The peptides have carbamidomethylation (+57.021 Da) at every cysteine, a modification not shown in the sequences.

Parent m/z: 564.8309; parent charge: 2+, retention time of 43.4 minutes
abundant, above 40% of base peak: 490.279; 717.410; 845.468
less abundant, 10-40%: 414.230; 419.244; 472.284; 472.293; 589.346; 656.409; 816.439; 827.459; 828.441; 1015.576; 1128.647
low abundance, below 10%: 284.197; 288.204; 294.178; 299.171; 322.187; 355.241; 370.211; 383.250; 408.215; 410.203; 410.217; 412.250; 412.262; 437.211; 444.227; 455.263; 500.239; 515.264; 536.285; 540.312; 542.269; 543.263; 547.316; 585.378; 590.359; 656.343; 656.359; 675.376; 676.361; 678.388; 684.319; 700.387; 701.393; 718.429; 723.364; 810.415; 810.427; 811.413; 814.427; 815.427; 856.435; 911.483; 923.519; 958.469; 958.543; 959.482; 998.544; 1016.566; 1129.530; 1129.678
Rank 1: IGLQQVAMLR (confidence 0.99)
Mods: none
Calculated monoisotopic mass: 1127.6485 Da
Explained intensity: 52%
Bonds covered: 8 of 9
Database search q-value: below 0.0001
Observed mass: 1127.647 Da
Ions assigned: [(284.197, "b3"), (288.204, "y2"), (299.171, "int GLQ"), (370.211, "int LQQ"), (412.250, "b4"), (419.244, "y3"), (490.279, "y4"), (540.312, "b5"), (589.346, "y5"), (700.387, "y6-17"), (717.410, "y6"), (828.441, "y7-17"), (845.468, "y7"), (958.543, "y8"), (998.544, "y9-17"), (1015.576, "y9")]

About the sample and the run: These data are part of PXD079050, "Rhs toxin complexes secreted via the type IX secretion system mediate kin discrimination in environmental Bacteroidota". This sample is of Chryseobacterium nematophagum origin. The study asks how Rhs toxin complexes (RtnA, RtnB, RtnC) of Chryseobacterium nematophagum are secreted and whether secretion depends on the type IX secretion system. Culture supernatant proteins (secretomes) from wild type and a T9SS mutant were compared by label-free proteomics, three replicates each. Sample conditions: material: culture supernatant (secreted proteins); time: overnight culture; extract: TCA precipitation. Proteolysis: trypsin. Mass spectrometer: timsTOF HT.